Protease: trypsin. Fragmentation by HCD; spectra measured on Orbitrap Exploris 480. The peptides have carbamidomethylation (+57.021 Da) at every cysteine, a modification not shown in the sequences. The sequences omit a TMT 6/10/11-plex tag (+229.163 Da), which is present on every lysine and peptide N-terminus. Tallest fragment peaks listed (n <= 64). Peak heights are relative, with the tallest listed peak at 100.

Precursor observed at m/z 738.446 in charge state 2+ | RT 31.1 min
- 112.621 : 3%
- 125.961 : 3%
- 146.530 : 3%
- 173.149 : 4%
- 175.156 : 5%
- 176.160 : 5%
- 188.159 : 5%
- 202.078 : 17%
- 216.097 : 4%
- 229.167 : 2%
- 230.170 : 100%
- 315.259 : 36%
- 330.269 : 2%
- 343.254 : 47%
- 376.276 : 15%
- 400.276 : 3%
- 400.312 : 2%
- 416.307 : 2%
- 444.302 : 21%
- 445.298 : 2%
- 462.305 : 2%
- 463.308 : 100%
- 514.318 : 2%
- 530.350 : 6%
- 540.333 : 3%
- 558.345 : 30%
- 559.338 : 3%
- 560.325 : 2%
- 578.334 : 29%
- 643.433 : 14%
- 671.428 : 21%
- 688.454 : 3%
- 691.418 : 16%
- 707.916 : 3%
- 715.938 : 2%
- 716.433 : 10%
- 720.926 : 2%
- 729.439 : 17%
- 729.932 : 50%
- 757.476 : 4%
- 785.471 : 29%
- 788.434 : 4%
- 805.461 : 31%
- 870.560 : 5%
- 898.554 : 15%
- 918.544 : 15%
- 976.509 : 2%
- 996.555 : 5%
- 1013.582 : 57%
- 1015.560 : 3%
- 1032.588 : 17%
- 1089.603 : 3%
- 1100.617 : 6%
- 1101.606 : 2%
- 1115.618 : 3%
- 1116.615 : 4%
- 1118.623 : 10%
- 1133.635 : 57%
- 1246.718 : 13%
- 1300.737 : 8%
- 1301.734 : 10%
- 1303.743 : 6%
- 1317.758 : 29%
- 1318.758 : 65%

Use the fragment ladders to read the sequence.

Precursor record: m/z 738.446 | charge 2+ | neutral mass 1474.877 Da.

y ions in order from the C-terminus, measured from water plus a proton (19.018):
y1 376.276: +357.258 = K(+229.16)
y2 463.308: +87.032 = S
y3 578.334: +115.026 = D
y4 691.418: +113.084 = L/I
y5 805.461: +114.043 = N
y6 918.544: +113.083 = L/I
y7 1032.588: +114.044 = N
y8 1133.635: +101.047 = T
From the last y ion to the whole peptide (MH+): 342.25 = L/I with the terminal +229.16

In the b series, reading runs from the N-terminus and begins at a proton (1.007):
b1 343.254: +342.247 = L/I with the terminal +229.16
b2 444.302: +101.048 = T
b3 558.345: +114.043 = N
b4 671.428: +113.083 = L/I
b5 785.471: +114.043 = N
b6 898.554: +113.083 = L/I
b7 1013.582: +115.028 = D
b8 1100.617: +87.035 = S
Between the last b ion and the whole peptide (MH+ - H2O): 357.26 = K(+229.16)

Answer: the peptide is ITNLNIDSK, with calculated mass 1474.876 Da. Caveat: nothing in these steps tells L from I.

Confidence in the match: confident
Marked peaks: cleaved tag = 230.170, y2 = 463.308, b7 = 1013.582, y8 = 1133.635, precursor-NH3^2+ = 729.932, b1 = 343.254, a1 = 315.259, y5 = 805.461, b3 = 558.345, b5 = 785.471, y3 = 578.334, b2 = 444.302, b4 = 671.428, precursor-H2O^2+ = 729.439, y7 = 1032.588, y4 = 691.418, y6 = 918.544, y1 = 376.276, b6 = 898.554, a4 = 643.433, b8 = 1100.617, a3 = 530.350, a6 = 870.560, b7-NH3 = 996.555, a5 = 757.476, internal TN = 216.097, y5-NH3 = 788.434, y8-NH3 = 1116.615, b3-H2O = 540.333, y8-H2O = 1115.618, y7-NH3 = 1015.560, a2 = 416.307, y3-H2O = 560.325, y2-H2O = 445.298